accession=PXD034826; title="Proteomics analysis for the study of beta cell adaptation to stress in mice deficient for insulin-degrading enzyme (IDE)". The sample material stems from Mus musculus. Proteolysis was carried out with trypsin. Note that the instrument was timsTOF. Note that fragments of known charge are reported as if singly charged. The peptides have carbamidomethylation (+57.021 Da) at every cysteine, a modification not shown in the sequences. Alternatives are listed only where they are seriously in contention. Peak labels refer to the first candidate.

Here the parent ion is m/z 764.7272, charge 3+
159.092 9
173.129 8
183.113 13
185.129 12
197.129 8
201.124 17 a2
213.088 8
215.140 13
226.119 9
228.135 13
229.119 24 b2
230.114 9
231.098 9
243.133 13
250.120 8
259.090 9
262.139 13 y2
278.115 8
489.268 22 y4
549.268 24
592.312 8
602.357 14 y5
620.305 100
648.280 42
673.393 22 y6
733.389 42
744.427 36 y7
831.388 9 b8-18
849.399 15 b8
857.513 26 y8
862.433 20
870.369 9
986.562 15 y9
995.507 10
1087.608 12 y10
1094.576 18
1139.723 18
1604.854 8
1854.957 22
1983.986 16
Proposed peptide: LDTSGDLFLDQTELAAINLDK
Reliability: almost certain
Competing matches: none found
Mods: none
Matched intensity: 31%
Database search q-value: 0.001
Protein match: Testican-2 (Spock2, Q9ER58)
Position in protein: 256-276